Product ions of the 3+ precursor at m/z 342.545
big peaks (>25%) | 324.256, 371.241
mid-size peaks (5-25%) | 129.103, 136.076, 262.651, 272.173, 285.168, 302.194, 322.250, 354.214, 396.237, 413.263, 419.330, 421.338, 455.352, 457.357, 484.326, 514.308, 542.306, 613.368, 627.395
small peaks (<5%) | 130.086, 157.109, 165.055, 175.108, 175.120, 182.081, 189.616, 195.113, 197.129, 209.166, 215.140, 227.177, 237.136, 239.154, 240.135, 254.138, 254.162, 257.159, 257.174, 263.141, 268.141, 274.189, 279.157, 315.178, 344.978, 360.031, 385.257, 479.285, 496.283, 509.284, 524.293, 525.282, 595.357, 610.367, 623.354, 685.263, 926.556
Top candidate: RQKEIPRV (confidence 0.99)
Modifications: none
Monoisotopic mass: 1024.6142 Da
Explained intensity: 37%
Backbone bonds with an ion: 5 of 7
Observed mass: 1024.613 Da
Order not fixed by the main ion series: R1-Q2, R7-V8
Fragment matches: 257.16 = y2-NH3+, 257.17 = a2+, 262.65 = b4-H2O++, 263.14 = b4-NH3++, 268.14 = b2-NH3+, 274.19 = y2+, 285.17 = b2+, 354.21 = y3-NH3+, 371.24 = y3+, 396.24 = b3-NH3+, 413.26 = b3+, 484.33 = y4+, 514.31 = a4+, 524.29 = b4-H2O+, 525.28 = b4-NH3+, 542.31 = b4+, 595.36 = y5-H2O+, 613.37 = y5+

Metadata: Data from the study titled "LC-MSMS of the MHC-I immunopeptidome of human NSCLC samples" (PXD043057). The analysed material came from Homo sapiens. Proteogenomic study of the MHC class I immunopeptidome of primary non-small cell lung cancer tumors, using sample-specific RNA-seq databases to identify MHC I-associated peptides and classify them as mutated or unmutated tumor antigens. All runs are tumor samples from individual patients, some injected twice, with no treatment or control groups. Conditions of this sample: material: lung tumor tissue; clinical group: non-small cell lung carcinoma; extract: MHC class I immunoprecipitation (W6/32), eluted peptides. Proteolytic digestion was not part of the sample preparation. The mass spectrometer used for acquisition was orbitrap.